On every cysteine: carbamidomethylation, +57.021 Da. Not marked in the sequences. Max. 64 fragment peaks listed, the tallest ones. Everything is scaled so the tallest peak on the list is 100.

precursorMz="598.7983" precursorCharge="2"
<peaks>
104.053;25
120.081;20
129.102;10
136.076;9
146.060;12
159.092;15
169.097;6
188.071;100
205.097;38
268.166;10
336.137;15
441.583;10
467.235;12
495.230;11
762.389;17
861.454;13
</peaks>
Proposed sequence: DKNHPAVVMW
P(correct): 90%
Formula: C54H81N15O14S; Calculated monoisotopic mass: 1195.5808 Da; Error: +1.0 ppm; Cleavages seen: 4 of 9; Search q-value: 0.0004; Species: Rattus norvegicus; Observed mass: 1195.582 Da; Residues the ladder does not order: D1-H4, P5-V7
Interpreted peaks:
Imm-M	104.05
Imm-W	159.09
int PA	169.10
y1	205.10
int PAV	268.17
y2	336.14
a4	467.24
b4	495.23
b7	762.39
b8	861.45

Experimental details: Species sampled: Rattus norvegicus. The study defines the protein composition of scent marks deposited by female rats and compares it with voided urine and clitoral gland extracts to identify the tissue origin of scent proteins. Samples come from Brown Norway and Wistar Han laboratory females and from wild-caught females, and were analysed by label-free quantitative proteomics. Experimental condition: method: nanoLC-MS/MS, data-dependent acquisition, label-free. Digest: trypsin.